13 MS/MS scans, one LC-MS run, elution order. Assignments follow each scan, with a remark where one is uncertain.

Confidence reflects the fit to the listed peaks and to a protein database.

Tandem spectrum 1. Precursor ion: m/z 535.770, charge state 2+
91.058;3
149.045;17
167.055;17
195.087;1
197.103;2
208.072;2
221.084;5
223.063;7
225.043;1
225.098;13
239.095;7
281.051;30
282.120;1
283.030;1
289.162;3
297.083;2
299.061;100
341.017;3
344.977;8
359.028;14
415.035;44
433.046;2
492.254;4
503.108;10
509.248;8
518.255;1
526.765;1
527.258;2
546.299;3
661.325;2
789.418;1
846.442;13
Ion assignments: 289.162 = y2 +NR, 546.299 = y4 +KE, 661.325 = y5 +D, 789.418 = y6 +K, 846.442 = y7 +G, 492.254 = y8^2 +H, 225.098 = b2 +SH, 282.120 = b3 +G, 197.103 = a2, 526.765 = precursor-18^2, 527.258 = precursor-17^2
Call: SHGKDKENR
Reliability: 90%
Cleavages seen: 6 of 8

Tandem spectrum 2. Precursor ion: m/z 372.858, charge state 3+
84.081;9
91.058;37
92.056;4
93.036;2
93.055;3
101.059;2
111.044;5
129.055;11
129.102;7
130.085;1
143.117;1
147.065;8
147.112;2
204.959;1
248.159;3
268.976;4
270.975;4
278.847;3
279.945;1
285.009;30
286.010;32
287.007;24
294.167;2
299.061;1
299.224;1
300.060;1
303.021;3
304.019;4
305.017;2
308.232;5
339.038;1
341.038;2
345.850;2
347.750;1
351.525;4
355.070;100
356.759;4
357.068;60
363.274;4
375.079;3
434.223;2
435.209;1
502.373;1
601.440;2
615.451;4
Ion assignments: 147.112 = y1 +K, 248.159 = y2 +T, 434.223 = y4 +GE, 294.167 = b2 +RH, 435.209 = b7^2, 129.102 = y1-18, 130.085 = y1-17, 351.525 = precursor-64^3, 84.081 = immonium K-17
Call: RHM(ox)NKGETK
Reliability: 90%
Cleavages seen: 4 of 8

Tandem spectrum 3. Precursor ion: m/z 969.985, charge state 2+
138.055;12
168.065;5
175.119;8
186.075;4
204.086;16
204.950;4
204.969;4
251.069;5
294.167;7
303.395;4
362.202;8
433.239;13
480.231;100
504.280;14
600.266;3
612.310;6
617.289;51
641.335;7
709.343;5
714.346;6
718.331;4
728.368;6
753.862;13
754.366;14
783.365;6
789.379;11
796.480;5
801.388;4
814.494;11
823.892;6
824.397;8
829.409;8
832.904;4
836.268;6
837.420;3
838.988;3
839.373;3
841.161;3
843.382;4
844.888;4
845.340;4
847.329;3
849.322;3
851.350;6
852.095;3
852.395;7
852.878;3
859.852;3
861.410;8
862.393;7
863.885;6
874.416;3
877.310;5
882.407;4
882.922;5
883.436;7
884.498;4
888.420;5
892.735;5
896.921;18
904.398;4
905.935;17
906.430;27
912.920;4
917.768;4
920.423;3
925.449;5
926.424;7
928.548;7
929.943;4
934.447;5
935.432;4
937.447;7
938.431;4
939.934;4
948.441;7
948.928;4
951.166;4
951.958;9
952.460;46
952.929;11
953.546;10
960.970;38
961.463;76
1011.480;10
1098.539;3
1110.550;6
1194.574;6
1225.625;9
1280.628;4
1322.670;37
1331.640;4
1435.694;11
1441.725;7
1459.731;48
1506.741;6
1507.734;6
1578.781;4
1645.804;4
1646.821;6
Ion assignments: 362.202 = y4, 433.239 = y5 +A, 504.280 = y6 +A, 641.335 = y7 +H, 728.368 = y8 +S, 829.409 = y9 +T, 1225.625 = y13, 1322.670 = y14 +P, 1459.731 = y15 +H, 1645.804 = y17 +AD, 294.167 = b2 +HR, 480.231 = b4 +AD, 617.289 = b5 +H, 714.346 = b6 +P, 1011.480 = b9 +PAE, 1110.550 = b10 +V, 1435.694 = b13 +TSH, 718.331 = b13^2, 1506.741 = b14 +A, 753.862 = b14^2, 789.379 = b15^2 +A, 832.904 = b16^2 +S, 861.410 = b17^2 +G, 896.921 = b18^2 +A, 1441.725 = y15-18, 600.266 = b5-17, 1194.574 = b11-17, 1280.628 = b12-18, 709.343 = b13-18^2, 823.892 = b16-18^2, 824.397 = b16-17^2, 852.395 = b17-18^2, 888.420 = b18-17^2, 960.970 = precursor-18^2, 961.463 = precursor-17^2, 754.366 = b14^2+i, 1507.734 = b14+i, 1646.821 = y17+i
Call: HRADHPPAEVTSHAASGAK
Reliability: 99%
Cleavages seen: 14 of 18

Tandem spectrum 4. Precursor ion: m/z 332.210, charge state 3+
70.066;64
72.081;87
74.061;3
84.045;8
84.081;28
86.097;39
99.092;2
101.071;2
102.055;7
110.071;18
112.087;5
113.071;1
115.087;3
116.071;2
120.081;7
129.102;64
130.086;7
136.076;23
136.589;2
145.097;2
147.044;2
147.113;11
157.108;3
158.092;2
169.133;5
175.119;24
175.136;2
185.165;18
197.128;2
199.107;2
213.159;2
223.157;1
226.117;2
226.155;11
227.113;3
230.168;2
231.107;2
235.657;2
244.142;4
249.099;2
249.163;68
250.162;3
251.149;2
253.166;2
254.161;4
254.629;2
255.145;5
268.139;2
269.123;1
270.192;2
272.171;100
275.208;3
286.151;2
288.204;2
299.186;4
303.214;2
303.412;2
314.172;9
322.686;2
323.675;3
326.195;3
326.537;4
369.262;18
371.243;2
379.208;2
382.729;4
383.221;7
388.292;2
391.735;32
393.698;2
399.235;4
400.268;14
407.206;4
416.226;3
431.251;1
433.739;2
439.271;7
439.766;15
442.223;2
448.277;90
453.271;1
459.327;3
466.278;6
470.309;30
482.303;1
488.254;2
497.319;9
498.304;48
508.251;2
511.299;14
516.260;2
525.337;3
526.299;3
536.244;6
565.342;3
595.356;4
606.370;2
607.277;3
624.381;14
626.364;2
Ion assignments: 175.119 = y1 +R, 272.171 = y2 +P, 136.589 = y2^2, 400.268 = y3 +K, 497.319 = y4 +P, 249.163 = y4^2, 626.364 = y5 +E, 391.735 = y6^2 +R, 448.277 = y7^2 +I, 299.186 = y7^3, 213.159 = b2 +VI, 369.262 = b3 +R, 498.304 = b4 +E, 595.356 = b5 +P, 157.108 = y1-18, 158.092 = y1-17, 254.161 = y2-18, 255.145 = y2-17, 382.729 = y6-18^2, 383.221 = y6-17^2, 439.271 = y7-18^2, 439.766 = y7-17^2, 185.165 = a2, 470.309 = a4, 326.537 = precursor-17^3, 226.155 = int PK, 268.139 = int RE-18, 270.192 = int IR, 286.151 = int RE, 399.235 = int IRE, 511.299 = int REPK, 70.066 = immonium P, 72.081 = immonium V, 84.045 = immonium E-18, 84.081 = immonium K-17, 86.097 = immonium L/I, 102.055 = immonium E, 112.087 = immonium R-17
Call: VIREPKPR
Reliability: 99%
Cleavages seen: 7 of 7

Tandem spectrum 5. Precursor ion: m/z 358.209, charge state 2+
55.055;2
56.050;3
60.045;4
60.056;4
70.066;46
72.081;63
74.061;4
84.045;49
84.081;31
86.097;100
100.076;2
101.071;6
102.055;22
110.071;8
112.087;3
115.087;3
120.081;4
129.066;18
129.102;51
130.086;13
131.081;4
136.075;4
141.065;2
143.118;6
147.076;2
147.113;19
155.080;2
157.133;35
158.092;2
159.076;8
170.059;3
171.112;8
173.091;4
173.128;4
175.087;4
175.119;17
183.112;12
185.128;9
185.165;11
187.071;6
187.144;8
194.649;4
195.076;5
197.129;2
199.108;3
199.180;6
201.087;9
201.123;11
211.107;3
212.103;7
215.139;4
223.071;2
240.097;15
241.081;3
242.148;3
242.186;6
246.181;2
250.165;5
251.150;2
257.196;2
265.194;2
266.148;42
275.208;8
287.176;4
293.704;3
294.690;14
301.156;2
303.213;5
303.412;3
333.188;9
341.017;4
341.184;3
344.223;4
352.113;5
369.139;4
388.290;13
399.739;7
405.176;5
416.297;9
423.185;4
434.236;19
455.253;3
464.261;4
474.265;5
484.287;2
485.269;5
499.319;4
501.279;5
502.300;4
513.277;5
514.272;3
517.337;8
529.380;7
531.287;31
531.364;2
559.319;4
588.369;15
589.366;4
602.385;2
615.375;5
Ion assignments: nothing assigned
Call: none found

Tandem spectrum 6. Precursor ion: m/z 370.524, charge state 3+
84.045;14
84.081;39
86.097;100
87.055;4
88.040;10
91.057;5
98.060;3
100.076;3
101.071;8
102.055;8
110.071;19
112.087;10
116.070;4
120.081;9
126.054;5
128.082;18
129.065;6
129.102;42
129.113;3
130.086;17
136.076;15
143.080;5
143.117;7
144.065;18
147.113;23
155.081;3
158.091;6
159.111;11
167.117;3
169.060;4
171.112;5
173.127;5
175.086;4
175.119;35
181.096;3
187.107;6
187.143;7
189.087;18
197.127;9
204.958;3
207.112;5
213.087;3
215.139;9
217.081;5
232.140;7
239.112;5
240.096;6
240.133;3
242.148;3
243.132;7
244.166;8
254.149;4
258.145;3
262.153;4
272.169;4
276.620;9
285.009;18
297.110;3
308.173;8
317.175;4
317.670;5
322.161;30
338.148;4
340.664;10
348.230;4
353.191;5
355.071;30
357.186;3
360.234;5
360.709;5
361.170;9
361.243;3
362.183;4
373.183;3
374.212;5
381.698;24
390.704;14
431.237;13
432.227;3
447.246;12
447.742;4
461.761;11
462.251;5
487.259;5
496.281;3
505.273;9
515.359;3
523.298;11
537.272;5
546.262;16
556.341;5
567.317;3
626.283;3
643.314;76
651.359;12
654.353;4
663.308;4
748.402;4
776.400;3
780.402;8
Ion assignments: 175.119 = y1 +R, 232.140 = y2 +G, 360.234 = y3 +K, 523.298 = y4 +Y, 262.153 = y4^2, 651.359 = y5 +Q, 780.402 = y6 +E, 390.704 = y6^2, 447.246 = y7^2 +I, 217.081 = b2 +DT, 158.091 = y1-17, 317.670 = y5-17^2, 381.698 = y6-18^2, 88.040 = a1, 189.087 = a2, 84.045 = immonium E-18, 84.081 = immonium K-17, 86.097 = immonium L/I, 101.071 = immonium Q, 102.055 = immonium E, 112.087 = immonium R-17, 129.113 = immonium R, 136.076 = immonium Y
Call: DTIEQYKGR
Reliability: 99%
Cleavages seen: 7 of 8

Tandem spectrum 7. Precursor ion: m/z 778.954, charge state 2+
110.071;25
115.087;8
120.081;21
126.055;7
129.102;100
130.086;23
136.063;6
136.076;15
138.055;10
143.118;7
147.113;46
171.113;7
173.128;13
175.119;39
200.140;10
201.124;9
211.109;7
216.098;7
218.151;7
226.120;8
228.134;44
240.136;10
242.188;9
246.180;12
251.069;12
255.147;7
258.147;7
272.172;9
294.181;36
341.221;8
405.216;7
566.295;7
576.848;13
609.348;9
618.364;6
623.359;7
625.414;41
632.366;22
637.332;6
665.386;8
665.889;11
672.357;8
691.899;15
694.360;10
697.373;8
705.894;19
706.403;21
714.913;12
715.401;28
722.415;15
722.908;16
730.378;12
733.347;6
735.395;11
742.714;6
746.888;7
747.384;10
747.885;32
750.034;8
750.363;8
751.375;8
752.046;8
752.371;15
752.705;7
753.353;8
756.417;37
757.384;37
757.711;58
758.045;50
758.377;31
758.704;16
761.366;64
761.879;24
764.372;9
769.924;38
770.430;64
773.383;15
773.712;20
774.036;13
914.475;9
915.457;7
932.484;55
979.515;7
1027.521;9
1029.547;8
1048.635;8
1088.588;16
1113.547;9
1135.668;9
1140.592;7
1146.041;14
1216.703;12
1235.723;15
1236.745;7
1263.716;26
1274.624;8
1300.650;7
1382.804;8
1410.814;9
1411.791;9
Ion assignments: 147.113 = y1 +K, 294.181 = y2 +F, 566.295 = y5 +GSQ, 637.332 = y6 +A, 932.484 = y9 +PPT, 1088.588 = y10 +R, 1216.703 = y11 +K, 665.386 = y12^2 +L, 722.415 = y13^2 +N, 228.134 = b2 +IN, 341.221 = b3 +L, 625.414 = b5 +KR, 1048.635 = b10, 1135.668 = b11 +S, 1263.716 = b12 +Q, 632.366 = b12^2, 705.894 = b13^2 +F, 129.102 = y1-18, 130.086 = y1-17, 405.216 = y3-17, 914.475 = y9-18, 915.457 = y9-17, 211.109 = b2-17, 623.359 = b12-18^2, 697.373 = b13-17^2, 200.140 = a2, 1235.723 = a12, 770.430 = precursor-17^2, 216.098 = int AGS, 120.081 = immonium F, 665.889 = y12^2+i
Call: INLKRPPTAGSQFK
Reliability: 99%
Cleavages seen: 11 of 13

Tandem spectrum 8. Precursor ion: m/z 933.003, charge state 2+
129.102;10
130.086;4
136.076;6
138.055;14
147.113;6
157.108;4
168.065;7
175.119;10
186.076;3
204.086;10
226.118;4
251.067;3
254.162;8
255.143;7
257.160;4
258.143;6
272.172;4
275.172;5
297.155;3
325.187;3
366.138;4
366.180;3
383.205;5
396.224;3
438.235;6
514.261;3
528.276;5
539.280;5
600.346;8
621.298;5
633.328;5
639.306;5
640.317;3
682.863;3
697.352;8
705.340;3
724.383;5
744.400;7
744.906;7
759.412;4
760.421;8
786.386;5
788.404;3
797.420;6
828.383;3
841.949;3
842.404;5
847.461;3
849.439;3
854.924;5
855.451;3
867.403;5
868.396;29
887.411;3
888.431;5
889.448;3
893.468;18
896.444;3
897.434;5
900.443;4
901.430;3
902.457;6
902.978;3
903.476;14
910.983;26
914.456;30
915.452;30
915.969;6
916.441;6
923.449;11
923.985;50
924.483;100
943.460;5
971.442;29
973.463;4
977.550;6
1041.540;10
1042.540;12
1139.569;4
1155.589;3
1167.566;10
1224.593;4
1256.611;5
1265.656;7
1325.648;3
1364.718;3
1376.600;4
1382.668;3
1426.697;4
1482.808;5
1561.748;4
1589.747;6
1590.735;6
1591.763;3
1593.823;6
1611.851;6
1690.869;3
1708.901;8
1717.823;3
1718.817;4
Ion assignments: 175.119 = y1 +R, 272.172 = y2 +P, 600.346 = y5 +VTQ, 1155.589 = y10, 1256.611 = y11 +T, 1482.808 = y13 +LL, 1611.851 = y14 +E, 1708.901 = y15 +P, 254.162 = b2 +RP, 383.205 = b3 +E, 1265.656 = b11, 633.328 = b11^2, 1364.718 = b12 +V, 682.863 = b12^2, 1593.823 = b14 +TQ, 797.420 = b14^2, 1690.869 = b15 +P, 157.108 = y1-18, 255.143 = y2-17, 914.456 = y8-17, 366.180 = b3-17, 724.383 = b13-18^2, 788.404 = b14-18^2, 923.985 = precursor-18^2, 924.483 = precursor-17^2, 915.452 = y8-17+i
Call: RPELLTHSTTEVTQPR
Reliability: 99%
Cleavages seen: 9 of 15

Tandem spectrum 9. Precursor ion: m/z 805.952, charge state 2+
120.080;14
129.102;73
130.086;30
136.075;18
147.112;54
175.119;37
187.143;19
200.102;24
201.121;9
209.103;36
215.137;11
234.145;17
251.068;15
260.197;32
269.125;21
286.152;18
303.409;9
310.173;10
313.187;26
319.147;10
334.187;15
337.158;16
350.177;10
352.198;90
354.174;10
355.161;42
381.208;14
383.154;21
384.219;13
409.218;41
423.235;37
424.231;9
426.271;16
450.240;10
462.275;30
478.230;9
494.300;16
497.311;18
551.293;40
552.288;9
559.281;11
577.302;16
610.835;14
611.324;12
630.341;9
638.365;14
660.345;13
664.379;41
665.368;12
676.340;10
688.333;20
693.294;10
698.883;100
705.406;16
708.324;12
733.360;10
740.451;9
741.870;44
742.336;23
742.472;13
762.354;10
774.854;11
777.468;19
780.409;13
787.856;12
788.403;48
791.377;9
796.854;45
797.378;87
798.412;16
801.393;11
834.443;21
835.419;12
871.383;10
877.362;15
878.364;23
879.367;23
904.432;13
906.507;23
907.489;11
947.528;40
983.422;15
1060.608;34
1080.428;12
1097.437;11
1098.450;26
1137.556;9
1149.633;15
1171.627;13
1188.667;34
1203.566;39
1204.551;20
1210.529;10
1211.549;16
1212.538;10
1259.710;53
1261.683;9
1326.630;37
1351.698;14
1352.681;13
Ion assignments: 147.112 = y1 +K, 260.197 = y2 +I, 462.275 = y4 +AM, 577.302 = y5 +D, 705.406 = y6 +K, 834.443 = y7 +E, 947.528 = y8 +I, 1060.608 = y9 +I, 1188.667 = y10 +Q, 1259.710 = y11 +A, 698.883 = y12^2 +H, 215.137 = b2 +TL, 352.198 = b3 +H, 423.235 = b4 +A, 551.293 = b5 +Q, 664.379 = b6 +I, 777.468 = b7 +I, 906.507 = b8 +E, 1149.633 = b10 +KD, 610.835 = b11^2 +A, 1351.698 = b12 +M, 129.102 = y1-18, 130.086 = y1-17, 559.281 = y5-18, 1171.627 = y10-17, 334.187 = b3-18, 187.143 = a2, 313.187 = int AQI, 426.271 = int AQII
Call: TLHAQIIEKDAMIK
Reliability: 99%
Cleavages seen: 12 of 13

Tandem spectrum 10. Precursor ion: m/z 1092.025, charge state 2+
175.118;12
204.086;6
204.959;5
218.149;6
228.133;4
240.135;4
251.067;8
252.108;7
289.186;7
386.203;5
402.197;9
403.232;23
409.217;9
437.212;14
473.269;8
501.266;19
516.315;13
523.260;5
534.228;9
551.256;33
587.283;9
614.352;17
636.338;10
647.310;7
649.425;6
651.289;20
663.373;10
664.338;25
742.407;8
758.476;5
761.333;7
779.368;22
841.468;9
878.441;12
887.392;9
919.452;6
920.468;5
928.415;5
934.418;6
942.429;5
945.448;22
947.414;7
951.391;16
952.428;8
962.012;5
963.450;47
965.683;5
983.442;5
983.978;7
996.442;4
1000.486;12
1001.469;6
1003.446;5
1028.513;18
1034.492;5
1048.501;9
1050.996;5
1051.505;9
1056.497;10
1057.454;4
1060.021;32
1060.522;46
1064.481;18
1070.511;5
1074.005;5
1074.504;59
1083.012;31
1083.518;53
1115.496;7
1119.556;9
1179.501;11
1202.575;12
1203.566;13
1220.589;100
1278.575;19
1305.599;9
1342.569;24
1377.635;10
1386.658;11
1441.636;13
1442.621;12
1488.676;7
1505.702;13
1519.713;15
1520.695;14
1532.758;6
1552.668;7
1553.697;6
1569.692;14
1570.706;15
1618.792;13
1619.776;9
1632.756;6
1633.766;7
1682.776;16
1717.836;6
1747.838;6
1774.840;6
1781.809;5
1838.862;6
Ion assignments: 175.118 = y1 +R, 651.289 = y6, 951.391 = y9 +GQD, 1064.481 = y10 +L, 1179.501 = y11 +D, 1342.569 = y12 +Y, 1441.636 = y13 +V, 1569.692 = y14 +Q, 1682.776 = y15 +I, 1838.862 = y17 +GV, 983.978 = y18^2 +K, 1048.501 = y19^2 +E, 402.197 = b4, 501.266 = b5 +V, 614.352 = b6 +I, 742.407 = b7 +Q, 841.468 = b8 +V, 1119.556 = b10 +YD, 1532.758 = b14, 1717.836 = b16 +GQ, 1774.840 = b17 +G, 887.392 = y9-64, 1115.496 = y11-64, 1278.575 = y12-64, 1377.635 = y13-64, 1505.702 = y14-64, 1552.668 = y14-17, 636.338 = b12-18^2, 996.442 = b19-17^2, 473.269 = a5, 1060.021 = precursor-64^2, 1083.012 = precursor-18^2, 1083.518 = precursor-17^2, 1060.522 = precursor-64^2+i, 1570.706 = y14+i
Call: SEKGVIQVYDLGQDGQGM(ox)SR
Reliability: 99%
Cleavages seen: 15 of 19

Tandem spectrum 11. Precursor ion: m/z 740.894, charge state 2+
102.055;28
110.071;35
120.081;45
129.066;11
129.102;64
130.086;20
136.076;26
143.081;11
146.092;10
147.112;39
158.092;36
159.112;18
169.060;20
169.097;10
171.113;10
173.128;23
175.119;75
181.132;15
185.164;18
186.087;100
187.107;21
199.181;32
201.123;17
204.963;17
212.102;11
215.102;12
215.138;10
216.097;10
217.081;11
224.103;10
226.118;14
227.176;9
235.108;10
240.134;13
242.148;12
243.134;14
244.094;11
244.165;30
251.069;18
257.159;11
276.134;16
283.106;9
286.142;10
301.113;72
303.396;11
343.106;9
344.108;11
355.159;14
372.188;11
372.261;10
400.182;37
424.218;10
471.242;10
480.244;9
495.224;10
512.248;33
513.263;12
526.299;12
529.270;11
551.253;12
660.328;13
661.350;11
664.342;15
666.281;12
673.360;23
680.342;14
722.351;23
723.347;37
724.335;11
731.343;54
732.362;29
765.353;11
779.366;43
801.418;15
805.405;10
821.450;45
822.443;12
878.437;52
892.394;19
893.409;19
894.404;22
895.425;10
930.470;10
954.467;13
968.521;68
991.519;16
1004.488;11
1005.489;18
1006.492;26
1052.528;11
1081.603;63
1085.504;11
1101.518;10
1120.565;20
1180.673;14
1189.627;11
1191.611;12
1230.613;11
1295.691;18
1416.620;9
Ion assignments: 147.112 = y1 +K, 244.165 = y2 +P, 372.261 = y3 +K, 821.450 = y7, 968.521 = y8 +F, 1081.603 = y9 +L, 1180.673 = y10 +V, 1295.691 = y11 +D, 186.087 = b2 +NA, 301.113 = b3 +D, 400.182 = b4 +V, 513.263 = b5 +L, 660.328 = b6 +F, 129.102 = y1-18, 130.086 = y1-17, 169.060 = b2-17, 283.106 = b3-18, 158.092 = a2, 372.188 = a4, 286.142 = int ADV, 120.081 = immonium F
Call: NADVLFSSFQKPK
Reliability: 99%
Cleavages seen: 8 of 12

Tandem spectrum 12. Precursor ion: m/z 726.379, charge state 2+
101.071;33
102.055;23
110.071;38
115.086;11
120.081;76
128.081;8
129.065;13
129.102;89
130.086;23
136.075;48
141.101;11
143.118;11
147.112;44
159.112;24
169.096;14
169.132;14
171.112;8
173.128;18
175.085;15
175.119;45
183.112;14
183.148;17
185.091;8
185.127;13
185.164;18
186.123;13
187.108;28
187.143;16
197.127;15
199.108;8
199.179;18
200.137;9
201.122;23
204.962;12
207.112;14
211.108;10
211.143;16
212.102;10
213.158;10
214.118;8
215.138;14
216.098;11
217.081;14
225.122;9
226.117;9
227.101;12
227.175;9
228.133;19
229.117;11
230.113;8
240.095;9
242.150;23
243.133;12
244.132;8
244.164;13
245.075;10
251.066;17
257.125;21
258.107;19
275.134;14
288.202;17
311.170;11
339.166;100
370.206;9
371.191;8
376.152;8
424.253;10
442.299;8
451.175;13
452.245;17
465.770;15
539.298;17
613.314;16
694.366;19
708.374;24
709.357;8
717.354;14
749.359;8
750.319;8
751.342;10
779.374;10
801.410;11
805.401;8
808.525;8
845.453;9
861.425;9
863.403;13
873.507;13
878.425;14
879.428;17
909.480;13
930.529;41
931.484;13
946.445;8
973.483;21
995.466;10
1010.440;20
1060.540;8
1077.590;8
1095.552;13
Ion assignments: 147.112 = y1 +K, 442.299 = y4 +PVV, 451.175 = b4, 750.319 = b7 +EGL, 863.403 = b8 +L, 1010.440 = b9 +M(ox), 129.102 = y1-18, 130.086 = y1-17, 808.525 = y8-64, 946.445 = b9-64, 694.366 = precursor-64^2, 717.354 = precursor-18^2, 101.071 = immonium Q, 102.055 = immonium E, 110.071 = immonium H
Call: (pyro)-QAMHEGLLM(ox)PVVK
Reliability: 90%
Cleavages seen: 5 of 12

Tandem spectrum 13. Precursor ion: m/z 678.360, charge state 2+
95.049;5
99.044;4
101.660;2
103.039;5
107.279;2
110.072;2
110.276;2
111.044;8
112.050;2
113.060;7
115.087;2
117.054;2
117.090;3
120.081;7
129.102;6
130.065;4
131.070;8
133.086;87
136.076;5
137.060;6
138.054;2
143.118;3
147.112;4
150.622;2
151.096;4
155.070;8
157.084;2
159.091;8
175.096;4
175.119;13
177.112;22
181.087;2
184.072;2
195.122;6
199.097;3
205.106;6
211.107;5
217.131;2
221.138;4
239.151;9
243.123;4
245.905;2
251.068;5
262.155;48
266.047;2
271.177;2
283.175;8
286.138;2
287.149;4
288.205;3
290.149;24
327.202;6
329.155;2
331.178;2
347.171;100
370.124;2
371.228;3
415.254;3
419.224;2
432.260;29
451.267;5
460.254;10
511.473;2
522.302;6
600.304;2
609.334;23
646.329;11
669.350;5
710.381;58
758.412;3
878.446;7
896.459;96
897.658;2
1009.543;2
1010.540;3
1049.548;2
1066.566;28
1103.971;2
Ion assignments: 175.119 = y1 +R, 290.149 = y2 +D, 347.171 = y3 +G, 460.254 = y4 +L, 896.459 = b9, 1009.543 = b10 +L, 1066.566 = b11 +G, 329.155 = y3-18, 878.446 = b9-18, 1049.548 = b11-17, 669.350 = precursor-18^2, 286.138 = int LGD, 1010.540 = b10+i
Call: KRDPGSAPSLGDR
Reliability: 60%
Not ruled out: none of these, probability 40%

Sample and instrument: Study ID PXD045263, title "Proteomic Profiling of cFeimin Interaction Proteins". Source organism: Homo sapiens. Recorded for this sample: strain: HSkMC; material: skeletal muscle cells; genotype: overexpression of Flag-tagged cFeimin; treatment: adenoviral infection; bait Flag-cFeimin; time: 48 h differentiation; extract: anti-Flag (DYKDDDK) agarose pull-down; fraction: gel region 75-150 kDa. Digested with trypsin. Peptides were fragmented with HCD and the spectra were recorded on Orbitrap Fusion.